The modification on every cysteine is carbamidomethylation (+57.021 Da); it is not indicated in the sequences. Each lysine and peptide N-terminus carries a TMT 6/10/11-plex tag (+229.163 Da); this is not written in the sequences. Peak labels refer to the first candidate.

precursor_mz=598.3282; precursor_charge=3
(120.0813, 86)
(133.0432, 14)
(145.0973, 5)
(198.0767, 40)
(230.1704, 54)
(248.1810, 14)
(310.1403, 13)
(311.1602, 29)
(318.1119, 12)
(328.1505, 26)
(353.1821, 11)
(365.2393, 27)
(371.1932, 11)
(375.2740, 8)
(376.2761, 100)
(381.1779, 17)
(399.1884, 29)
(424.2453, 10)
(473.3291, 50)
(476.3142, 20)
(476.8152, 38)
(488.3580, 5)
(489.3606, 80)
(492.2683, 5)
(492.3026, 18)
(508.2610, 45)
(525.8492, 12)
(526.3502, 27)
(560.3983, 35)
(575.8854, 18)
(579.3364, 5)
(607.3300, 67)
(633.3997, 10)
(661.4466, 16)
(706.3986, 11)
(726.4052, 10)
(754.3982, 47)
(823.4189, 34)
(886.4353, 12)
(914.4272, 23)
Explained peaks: 376.2761 = y1; 489.3606 = y2; 560.3983 = y3; 661.4466 = y4; 508.2610 = b2; 607.3300 = b3; 754.3982 = b4; 914.4272 = b5; 365.2393 = a1; 579.3364 = a3; 726.4052 = a4; 886.4353 = a5; 120.0813 = imm(F); 133.0432 = imm(C(cam)); 230.1704 = cleaved tag
Putative peptide: YDVFCFATALK (99%)
Modified residues: only the fixed ones | Formula: C79[13C]8H131N15[15N]2O21S | Intensity explained: 57% | Backbone bonds with an ion: 8 of 10 | From protein: Hyaluronan and proteoglycan link protein 3 (HAPLN3, Q96S86) | Residues: 255-265 | Species: Homo sapiens | Order not shown by the fragments: Y1-D2, F6-A7

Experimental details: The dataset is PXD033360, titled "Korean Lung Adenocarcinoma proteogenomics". Source organism: Homo sapiens. Experimental condition: material: lung tissue; clinical group: never-smoker lung adenocarcinoma without EGFR or ALK alteration; extract: tryptic peptides, high-pH reversed-phase fraction, global proteome; fraction: 23. Proteins were cut into peptides with trypsin. Fragmentation: HCD; instrument: Q Exactive.